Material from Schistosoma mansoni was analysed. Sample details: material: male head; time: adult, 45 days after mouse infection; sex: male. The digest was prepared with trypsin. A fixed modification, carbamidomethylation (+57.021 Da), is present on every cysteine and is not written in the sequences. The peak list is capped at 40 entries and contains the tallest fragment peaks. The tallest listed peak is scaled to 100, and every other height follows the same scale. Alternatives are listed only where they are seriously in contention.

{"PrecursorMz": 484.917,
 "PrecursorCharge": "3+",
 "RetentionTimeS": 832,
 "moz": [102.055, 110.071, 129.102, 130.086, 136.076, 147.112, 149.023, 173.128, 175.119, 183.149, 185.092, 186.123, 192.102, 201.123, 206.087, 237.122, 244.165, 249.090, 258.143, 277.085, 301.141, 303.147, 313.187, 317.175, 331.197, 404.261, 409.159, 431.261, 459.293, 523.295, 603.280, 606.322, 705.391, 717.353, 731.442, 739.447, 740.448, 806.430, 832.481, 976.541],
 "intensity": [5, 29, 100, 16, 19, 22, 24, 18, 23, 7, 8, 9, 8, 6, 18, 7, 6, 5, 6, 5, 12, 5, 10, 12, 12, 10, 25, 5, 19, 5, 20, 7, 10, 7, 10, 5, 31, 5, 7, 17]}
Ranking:
1. M(ox)ESLGSTSGKPSKK (0.90)
Elemental formula: C59H105N17O23S
Monoisotopic mass: 1451.7290 Da
Share of listed intensity explained: 36%
Protein: Peptidyl-prolyl cis-trans isomerase (Q26565)
Order not shown by the fragments: M1-E2, S3-L4, G5-S6, S8-K10, P11-K13
Peak annotations:
m/z 147.112: y1 +K
m/z 459.293: y4 +PSK
m/z 731.442: y7 +SGK
m/z 832.481: y8 +T
m/z 976.541: y10 +GS
m/z 277.085: b2 +M(ox)E
m/z 129.102: y1-18
m/z 130.086: y1-17
m/z 249.090: a2
m/z 102.055: imm. E